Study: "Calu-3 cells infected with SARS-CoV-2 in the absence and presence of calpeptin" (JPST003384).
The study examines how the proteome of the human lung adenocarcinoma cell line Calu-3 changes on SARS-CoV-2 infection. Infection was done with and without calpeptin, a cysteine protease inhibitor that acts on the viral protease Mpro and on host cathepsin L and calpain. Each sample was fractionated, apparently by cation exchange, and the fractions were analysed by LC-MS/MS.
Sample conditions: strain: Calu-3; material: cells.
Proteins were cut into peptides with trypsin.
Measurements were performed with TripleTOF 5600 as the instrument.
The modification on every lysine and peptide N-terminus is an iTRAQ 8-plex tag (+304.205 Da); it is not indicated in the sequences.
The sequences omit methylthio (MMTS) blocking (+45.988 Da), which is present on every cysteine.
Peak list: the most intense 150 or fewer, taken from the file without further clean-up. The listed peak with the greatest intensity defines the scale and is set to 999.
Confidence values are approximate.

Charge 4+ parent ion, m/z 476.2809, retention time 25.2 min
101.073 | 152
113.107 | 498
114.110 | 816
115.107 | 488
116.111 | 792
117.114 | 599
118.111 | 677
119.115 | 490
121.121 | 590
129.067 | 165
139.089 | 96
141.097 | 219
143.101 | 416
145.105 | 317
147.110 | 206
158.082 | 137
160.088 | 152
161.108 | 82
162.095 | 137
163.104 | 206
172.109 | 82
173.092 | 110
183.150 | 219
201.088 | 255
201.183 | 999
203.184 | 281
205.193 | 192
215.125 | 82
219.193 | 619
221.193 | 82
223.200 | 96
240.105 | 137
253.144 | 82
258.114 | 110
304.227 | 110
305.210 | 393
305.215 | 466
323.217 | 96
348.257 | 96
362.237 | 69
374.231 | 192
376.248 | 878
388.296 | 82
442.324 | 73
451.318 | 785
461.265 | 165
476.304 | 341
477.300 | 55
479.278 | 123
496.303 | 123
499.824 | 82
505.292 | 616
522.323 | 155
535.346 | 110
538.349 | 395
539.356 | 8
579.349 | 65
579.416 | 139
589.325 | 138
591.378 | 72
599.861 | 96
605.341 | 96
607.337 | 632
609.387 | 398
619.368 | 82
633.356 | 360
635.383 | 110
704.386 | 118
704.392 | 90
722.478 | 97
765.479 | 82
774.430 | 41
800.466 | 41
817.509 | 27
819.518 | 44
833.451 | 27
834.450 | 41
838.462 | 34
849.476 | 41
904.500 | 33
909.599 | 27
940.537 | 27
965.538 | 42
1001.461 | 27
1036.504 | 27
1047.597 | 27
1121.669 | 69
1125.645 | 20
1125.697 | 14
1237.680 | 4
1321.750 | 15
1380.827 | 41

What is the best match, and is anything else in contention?
1. AEQAEADKK - 99%

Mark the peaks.
- 113.107: reporter
- 114.110: reporter
- 115.107: reporter
- 116.111: reporter
- 117.114: reporter
- 118.111: reporter
- 119.115: reporter
- 121.121: reporter
- 305.210: intact tag
- 348.257: a(1)
- 376.248: b(1)
- 451.318: y(1)
- 499.824: y(3) 2+
- 505.292: b(2)
- 535.346: y(4) 2+
- 599.861: y(5) 2+
- 619.368: int(ADK)
- 633.356: b(3)
- 635.383: y(6) 2+
- 704.386: b(4)

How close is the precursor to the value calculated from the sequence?
The calculated m/z equals 476.2819; accordingly, the error equals -2.2 ppm.